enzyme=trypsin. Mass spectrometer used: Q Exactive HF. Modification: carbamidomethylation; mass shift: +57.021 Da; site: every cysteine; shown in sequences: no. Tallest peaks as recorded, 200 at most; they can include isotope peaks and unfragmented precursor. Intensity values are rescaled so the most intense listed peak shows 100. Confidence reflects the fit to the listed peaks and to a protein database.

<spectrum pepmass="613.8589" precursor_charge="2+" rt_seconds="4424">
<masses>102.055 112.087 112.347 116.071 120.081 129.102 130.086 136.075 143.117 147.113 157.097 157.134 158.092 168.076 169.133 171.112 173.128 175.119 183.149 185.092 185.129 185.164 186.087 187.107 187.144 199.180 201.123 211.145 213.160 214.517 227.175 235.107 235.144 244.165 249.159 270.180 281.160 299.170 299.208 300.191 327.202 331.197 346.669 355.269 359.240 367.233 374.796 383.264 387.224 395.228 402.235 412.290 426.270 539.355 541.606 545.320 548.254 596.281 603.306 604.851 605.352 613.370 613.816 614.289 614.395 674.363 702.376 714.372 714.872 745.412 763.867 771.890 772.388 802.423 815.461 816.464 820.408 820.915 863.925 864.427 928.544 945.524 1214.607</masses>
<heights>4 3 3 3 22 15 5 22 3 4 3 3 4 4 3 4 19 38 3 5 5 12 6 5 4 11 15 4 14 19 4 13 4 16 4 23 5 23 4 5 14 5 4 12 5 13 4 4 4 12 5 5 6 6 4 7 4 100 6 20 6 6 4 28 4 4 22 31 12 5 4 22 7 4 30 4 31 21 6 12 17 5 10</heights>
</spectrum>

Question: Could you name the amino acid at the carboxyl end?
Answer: Lysine (K)

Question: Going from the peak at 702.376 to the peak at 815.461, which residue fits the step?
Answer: The spacing comes out at 113.085. That corresponds to leucine or isoleucine (L/I), residue mass 113.084.

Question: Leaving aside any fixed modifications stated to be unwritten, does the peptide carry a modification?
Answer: No, there is none to report.

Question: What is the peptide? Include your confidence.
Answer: QGLILVNSASPK
Est. probability: 0.99

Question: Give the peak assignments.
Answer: y1 at 147.113, y2 at 244.165, y3 at 331.197, y4 at 402.235, y6 at 603.306, y7 at 702.376, y8 at 815.461, y9 at 928.544, b2 at 186.087, b3 at 299.170, y1-H2O at 129.102, y1-NH3 at 130.086, b2-H2O at 168.076, b3-H2O at 281.160, b4-NH3 at 395.228, a2 at 158.092, prec-H2O++ at 604.851, LVN internal at 327.202, prec-H2O++ 13C at 605.352, y8 13C at 816.464
Likely also present: ISPDGRPVSEQEWLAR, charge 3, m/z 613.98; its peaks: y1 at 175.119, b2 at 201.123, y3 at 359.240, y4 at 545.320, y5 at 674.363, y6 at 802.423, y10 at 1214.607